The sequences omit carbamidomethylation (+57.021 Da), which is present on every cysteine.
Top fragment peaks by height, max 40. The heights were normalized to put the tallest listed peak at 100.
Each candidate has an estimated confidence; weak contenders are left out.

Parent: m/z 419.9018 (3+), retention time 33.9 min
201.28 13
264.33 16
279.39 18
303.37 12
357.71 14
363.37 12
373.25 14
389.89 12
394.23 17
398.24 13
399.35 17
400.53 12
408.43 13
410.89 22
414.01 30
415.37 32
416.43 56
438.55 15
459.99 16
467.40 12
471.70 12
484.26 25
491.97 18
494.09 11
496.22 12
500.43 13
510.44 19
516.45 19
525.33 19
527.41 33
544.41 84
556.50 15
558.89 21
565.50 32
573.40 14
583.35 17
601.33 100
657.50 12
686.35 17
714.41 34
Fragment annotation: [(303.37, "y2"), (416.43, "y3"), (544.41, "y4"), (657.50, "y5"), (415.37, "b3"), (601.33, "b5"), (556.50, "b9^2+"), (399.35, "y3-17"), (357.71, "b6^2+ or y6^2+"), (398.24, "b3-17 or y3-18"), (527.41, "y4-17 or b4-17"), (714.41, "b6 or y6")]
Leading candidate: REEEGIQLRK
Match probability: 50%
Lower-ranked matches: REEEGLQLRK, 50%

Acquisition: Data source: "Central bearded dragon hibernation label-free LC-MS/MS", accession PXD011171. Origin (species): Pogona vitticeps. The proteins underwent trypsin digestion. Measurements were performed with Orbitrap Fusion Lumos as the instrument. The fragment scans are low resolution (about ±0.5 m/z).